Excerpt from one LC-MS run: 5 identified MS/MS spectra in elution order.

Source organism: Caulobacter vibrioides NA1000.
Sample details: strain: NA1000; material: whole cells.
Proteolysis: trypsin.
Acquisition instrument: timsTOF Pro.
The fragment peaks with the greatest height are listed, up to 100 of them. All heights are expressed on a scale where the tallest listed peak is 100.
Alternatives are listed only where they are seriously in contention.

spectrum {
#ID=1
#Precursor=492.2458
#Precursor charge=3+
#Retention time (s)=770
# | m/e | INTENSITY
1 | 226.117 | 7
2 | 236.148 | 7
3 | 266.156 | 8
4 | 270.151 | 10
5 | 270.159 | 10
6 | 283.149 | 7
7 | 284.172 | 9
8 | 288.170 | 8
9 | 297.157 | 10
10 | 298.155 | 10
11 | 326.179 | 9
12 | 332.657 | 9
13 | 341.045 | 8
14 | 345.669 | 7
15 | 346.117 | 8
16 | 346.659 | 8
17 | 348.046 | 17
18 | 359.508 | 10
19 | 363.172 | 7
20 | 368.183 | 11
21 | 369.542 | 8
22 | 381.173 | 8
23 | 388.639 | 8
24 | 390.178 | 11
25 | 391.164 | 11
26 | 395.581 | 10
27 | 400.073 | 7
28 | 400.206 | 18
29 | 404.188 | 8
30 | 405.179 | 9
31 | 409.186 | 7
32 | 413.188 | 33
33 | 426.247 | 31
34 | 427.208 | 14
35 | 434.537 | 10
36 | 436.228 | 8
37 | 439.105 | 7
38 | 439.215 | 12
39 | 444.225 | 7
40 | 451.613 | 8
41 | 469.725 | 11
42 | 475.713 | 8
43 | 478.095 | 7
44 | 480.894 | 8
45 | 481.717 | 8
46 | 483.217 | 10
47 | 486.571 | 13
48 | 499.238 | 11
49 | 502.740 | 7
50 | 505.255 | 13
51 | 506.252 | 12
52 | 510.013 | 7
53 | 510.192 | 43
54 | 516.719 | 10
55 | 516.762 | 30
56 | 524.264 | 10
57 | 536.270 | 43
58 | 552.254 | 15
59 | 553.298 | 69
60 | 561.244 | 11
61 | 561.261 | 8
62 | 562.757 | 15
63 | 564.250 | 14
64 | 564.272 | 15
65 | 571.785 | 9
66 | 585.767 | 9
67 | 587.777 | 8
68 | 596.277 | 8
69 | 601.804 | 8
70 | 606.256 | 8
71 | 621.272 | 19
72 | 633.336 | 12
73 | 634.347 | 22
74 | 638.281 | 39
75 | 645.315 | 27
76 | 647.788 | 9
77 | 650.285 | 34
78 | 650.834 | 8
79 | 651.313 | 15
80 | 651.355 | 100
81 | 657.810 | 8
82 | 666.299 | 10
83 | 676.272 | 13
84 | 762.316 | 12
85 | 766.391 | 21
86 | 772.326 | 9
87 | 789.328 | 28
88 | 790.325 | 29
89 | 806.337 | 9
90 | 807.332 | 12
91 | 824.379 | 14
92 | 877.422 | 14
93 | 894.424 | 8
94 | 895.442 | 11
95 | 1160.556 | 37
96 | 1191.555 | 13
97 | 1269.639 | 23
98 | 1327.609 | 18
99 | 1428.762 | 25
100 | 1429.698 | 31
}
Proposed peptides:
1. WKEHQDPQAAHK (99%)
Explained peaks:
ion	m/z
y2	284.172
internal PQA	297.157
b2-17	298.155
y6^2+	326.179
b5-17^2+	346.659
y4	426.247
y8-17^2+	439.215
b3	444.225
precursor-17^3+	486.571
internal PQAAH	505.255
internal EHQD	510.192
b9-17^2+	552.254
b4-17	564.250
b10-17^2+	587.777
b10^2+	596.277
y6	651.355
y7	766.391
b6-17	807.332
b6	824.379
y8-17	877.422
y10	1160.556
b10	1191.555

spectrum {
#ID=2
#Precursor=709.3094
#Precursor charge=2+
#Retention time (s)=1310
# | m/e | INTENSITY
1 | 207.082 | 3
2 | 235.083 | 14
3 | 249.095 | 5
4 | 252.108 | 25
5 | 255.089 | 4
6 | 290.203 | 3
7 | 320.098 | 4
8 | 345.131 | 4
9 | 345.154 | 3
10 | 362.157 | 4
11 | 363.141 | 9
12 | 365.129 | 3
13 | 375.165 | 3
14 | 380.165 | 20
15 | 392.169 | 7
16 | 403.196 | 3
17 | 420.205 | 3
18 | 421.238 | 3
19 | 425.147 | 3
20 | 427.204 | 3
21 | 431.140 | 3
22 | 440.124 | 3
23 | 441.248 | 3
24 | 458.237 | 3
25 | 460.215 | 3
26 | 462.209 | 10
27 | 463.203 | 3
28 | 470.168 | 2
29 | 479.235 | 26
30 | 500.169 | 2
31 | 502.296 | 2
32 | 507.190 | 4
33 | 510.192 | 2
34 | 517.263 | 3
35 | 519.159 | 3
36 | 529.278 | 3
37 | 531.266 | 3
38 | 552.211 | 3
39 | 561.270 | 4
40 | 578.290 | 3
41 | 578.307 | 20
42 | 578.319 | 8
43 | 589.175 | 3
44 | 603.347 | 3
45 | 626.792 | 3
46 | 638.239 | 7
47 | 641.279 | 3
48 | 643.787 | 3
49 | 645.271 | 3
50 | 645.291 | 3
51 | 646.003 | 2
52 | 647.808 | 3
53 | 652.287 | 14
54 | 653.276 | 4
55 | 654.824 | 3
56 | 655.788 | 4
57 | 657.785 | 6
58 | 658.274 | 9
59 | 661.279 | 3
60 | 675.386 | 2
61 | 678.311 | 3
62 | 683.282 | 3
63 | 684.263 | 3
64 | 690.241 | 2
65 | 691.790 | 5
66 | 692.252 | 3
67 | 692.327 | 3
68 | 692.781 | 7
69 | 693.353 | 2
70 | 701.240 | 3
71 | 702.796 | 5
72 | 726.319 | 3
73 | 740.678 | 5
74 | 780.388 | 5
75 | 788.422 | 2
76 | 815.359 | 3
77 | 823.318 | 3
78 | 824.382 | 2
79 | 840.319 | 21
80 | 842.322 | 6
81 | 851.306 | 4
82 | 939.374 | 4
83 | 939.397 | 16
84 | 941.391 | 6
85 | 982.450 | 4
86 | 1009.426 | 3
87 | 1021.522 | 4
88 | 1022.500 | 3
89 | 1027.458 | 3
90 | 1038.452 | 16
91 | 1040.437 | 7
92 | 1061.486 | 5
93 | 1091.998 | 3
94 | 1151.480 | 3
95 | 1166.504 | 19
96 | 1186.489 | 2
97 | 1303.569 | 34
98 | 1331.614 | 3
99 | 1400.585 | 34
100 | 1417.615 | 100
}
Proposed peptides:
1. NHQVVMAMDC[Carbamidomethyl]GR (99%)
Explained peaks:
ion	m/z
b2-17	235.083
b2	252.108
b3-18	362.157
b3-17	363.141
b3	380.165
y3	392.169
b4-17	462.209
b4	479.235
y4	507.190
b5-17	561.270
b5	578.307
y5	638.239
y11-17^2+	643.787
y11^2+	652.287
y6-17	692.252
b6-17	692.327
b7	780.388
y7	840.319
y8	939.374
b9-17	1009.426
y9	1038.452
y10	1166.504
b10	1186.489
y11	1303.569
precursor	1417.615

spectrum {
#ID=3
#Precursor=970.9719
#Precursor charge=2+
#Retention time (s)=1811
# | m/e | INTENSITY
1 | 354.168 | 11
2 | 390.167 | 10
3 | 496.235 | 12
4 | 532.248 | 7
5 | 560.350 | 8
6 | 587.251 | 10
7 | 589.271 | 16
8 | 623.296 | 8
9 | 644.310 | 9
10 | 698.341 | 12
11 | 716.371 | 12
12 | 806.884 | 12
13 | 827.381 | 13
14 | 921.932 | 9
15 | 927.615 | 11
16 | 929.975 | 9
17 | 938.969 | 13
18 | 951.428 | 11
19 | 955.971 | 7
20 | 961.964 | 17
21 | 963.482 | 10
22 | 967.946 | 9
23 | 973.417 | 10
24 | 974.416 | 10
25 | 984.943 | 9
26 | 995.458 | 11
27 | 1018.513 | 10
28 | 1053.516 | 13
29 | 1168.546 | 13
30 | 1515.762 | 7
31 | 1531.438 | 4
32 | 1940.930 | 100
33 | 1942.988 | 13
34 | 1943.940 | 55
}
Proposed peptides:
1. EM[Oxidation]LQAAIDYSQDKVTGR (90%)
Explained peaks:
ion	m/z
b3	390.167
y5	560.350
b5	589.271
precursor-64^2+	938.969
precursor-18^2+	961.964
y9	1053.516
y10	1168.546
precursor	1940.930

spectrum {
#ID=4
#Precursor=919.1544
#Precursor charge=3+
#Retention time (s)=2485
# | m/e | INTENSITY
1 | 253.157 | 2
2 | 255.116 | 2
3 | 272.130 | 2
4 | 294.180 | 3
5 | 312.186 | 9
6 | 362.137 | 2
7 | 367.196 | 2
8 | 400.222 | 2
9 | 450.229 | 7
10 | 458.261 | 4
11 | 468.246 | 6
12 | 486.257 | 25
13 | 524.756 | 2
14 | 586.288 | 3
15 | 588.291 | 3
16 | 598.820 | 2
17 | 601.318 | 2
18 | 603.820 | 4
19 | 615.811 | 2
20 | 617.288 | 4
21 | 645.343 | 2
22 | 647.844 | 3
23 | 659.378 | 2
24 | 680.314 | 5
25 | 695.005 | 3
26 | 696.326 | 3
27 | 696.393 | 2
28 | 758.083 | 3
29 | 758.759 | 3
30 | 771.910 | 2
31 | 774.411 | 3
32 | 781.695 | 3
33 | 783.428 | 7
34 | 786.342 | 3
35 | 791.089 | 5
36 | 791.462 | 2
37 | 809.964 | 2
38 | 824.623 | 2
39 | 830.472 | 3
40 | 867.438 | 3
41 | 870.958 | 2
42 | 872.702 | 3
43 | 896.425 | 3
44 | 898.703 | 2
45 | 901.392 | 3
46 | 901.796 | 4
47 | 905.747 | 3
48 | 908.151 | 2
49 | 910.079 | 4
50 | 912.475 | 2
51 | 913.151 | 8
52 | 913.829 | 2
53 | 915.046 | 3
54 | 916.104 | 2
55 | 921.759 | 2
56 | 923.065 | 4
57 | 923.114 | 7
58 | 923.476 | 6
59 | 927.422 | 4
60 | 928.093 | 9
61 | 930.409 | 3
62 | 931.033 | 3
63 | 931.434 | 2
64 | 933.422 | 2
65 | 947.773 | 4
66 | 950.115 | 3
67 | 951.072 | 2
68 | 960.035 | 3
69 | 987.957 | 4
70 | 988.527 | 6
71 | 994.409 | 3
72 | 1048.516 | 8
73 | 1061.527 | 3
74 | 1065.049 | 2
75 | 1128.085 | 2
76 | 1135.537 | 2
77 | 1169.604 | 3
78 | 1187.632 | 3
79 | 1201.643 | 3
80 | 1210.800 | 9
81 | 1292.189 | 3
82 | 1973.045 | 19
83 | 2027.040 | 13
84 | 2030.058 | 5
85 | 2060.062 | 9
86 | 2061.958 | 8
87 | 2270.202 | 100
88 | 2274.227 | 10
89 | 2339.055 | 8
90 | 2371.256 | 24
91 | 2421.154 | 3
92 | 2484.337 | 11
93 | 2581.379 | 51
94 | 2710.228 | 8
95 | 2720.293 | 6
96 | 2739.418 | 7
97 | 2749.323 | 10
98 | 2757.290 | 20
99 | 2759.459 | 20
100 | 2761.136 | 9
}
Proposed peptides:
1. SSPITPLSPGC[Carbamidomethyl]VMLPARPEPLPVDPK (90%)
Explained peaks:
ion	m/z
b4-18	367.196
y4	458.261
b5-18	468.246
b5	486.257
b7	696.393
b8	783.428
precursor-18^3+	913.151
y18	1973.045
y19	2060.062
y21	2270.202
y22	2371.256
y23	2484.337
y24	2581.379

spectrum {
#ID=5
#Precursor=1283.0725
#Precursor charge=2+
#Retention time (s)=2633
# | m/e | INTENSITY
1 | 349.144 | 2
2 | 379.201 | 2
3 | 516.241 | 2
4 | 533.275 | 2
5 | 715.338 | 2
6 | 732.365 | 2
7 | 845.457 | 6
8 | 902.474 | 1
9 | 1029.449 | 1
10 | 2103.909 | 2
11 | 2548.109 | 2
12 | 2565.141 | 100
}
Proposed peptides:
1. YNALAAQLGEEYTDELM[Oxidation]EEMTK (85%)
Explained peaks:
ion	m/z
b3	349.144
y3	379.201
b5-17	516.241
b5	533.275
b7-17	715.338
b7	732.365
b8	845.457
b9	902.474
y18	2103.909
precursor	2565.141